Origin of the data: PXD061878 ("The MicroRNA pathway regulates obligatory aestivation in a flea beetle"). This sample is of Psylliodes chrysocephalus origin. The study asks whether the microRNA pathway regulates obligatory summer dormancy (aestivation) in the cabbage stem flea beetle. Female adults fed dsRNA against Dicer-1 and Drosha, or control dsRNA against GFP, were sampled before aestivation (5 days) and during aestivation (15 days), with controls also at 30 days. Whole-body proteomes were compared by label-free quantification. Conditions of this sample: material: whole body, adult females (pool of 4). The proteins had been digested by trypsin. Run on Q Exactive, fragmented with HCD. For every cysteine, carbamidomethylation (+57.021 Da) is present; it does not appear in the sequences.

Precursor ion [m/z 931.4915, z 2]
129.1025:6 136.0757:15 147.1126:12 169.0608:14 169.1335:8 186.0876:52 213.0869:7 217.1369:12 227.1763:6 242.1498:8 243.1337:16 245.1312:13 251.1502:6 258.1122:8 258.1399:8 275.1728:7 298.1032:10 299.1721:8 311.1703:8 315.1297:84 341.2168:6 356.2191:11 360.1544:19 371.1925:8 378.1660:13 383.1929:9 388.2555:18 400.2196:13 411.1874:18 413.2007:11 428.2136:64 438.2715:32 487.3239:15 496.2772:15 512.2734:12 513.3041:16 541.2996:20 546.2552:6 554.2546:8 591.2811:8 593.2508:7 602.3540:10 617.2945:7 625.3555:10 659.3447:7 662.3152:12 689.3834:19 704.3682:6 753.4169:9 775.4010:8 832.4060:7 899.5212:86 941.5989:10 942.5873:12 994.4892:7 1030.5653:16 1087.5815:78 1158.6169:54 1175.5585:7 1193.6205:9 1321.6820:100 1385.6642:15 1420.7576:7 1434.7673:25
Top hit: GQELIYAGMPISDVLQK
Confidence: very strong
Modifications: none; Chemical formula: C83H136N20O26S; Monoisotopic mass: 1860.9655 Da; Mass error: +1.6 ppm; Explained intensity: 74%
What each peak is: [(147.11, "y1"), (275.17, "y2"), (388.26, "y3"), (487.32, "y4"), (602.35, "y5"), (689.38, "y6"), (899.52, "y8"), (1030.57, "y9"), (1087.58, "y10"), (1158.62, "y11"), (1321.68, "y12"), (1434.77, "y13"), (186.09, "b2"), (315.13, "b3"), (428.21, "b4"), (541.30, "b5"), (704.37, "b6"), (775.40, "b7"), (129.10, "y1-H2O"), (169.06, "b2-NH3"), (298.10, "b3-NH3"), (411.19, "b4-NH3"), (400.22, "a4"), (513.30, "a5"), (227.18, "int(LI)"), (242.15, "int(LQ)"), (243.13, "int(EL)"), (341.22, "int(VLQ)"), (356.22, "int(ELI)"), (371.19, "int(QEL)"), (413.20, "int(PISD)"), (512.27, "int(PISDV)"), (625.36, "int(PISDVL)"), (136.08, "immonium Y")]